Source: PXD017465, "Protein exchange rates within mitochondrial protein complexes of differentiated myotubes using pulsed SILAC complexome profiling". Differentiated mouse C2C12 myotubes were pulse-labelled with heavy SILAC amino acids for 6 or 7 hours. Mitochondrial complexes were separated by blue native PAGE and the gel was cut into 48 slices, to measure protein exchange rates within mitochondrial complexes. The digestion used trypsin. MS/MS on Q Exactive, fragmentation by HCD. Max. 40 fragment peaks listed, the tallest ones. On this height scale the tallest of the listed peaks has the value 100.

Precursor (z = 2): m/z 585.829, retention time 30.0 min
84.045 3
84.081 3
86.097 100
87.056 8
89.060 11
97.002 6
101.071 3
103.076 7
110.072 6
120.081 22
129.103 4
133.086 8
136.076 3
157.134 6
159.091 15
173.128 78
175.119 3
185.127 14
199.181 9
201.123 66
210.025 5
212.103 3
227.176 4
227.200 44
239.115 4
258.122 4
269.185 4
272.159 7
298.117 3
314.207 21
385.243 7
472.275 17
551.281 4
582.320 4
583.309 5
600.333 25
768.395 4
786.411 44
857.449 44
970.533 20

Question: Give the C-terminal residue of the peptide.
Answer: R = arginine.

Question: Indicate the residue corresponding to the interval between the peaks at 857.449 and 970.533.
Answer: The difference is 113.084, which corresponds to leucine or isoleucine (L/I), residue mass 113.084.

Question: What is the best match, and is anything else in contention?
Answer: SLLAWQSLSR[Label:13C(6)15N(4)] (confidence 99%)

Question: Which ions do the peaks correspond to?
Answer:
ion	m/z
immonium Q-NH3	84.05
immonium L/I	86.10
immonium Q	101.07
immonium W	159.09
a2+	173.13
y1+	185.13
int(LL-CO)	199.18
b2+	201.12
int(LL)	227.18
int(AW)	258.12
y2+	272.16
b3+	314.21
b4+	385.24
y4+	472.28
y5-H2O+	582.32
y5-NH3+	583.31
y5+	600.33
b7+	786.41
y7+	857.45
y8+	970.53

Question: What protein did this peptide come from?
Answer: Plectin (Plec, Q9QXS1), residues 1037 to 1046.